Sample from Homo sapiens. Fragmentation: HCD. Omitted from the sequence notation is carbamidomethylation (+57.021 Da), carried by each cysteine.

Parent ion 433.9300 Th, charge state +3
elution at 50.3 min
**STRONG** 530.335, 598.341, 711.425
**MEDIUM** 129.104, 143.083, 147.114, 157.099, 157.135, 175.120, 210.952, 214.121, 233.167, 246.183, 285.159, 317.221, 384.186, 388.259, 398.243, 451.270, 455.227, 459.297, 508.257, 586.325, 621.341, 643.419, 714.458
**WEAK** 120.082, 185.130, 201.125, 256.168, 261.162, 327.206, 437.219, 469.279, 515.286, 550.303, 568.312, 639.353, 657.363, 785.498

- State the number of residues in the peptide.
  Residues: 15.

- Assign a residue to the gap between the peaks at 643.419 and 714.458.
  Difference 71.039, in line with alanine (A) (residue mass 71.037).

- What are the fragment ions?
  147.11: y1 | 246.18: y2 | 317.22: y3 | 388.26: y4 | 459.30: y5 | 530.34: y6 | 643.42: y7 | 714.46: y8 | 785.50: y9 | 201.13: b2 | 515.29: b6 | 586.33: b7 | 657.36: b8 | 129.10: y1-H2O | 568.31: b7-H2O | 639.35: b8-H2O | 214.12: int. AAA | 256.17: int. AAL | 285.16: int. AAAA | 327.21: int. AAAL

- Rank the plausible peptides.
  LSTAAAAALAAAAVK
Estimated confidence: near certain

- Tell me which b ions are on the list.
  b2, b6, b7 and b8.

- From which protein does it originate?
  SWI/SNF complex subunit SMARCC2 (SMARCC2, Q8TAQ2), residues 858 to 872.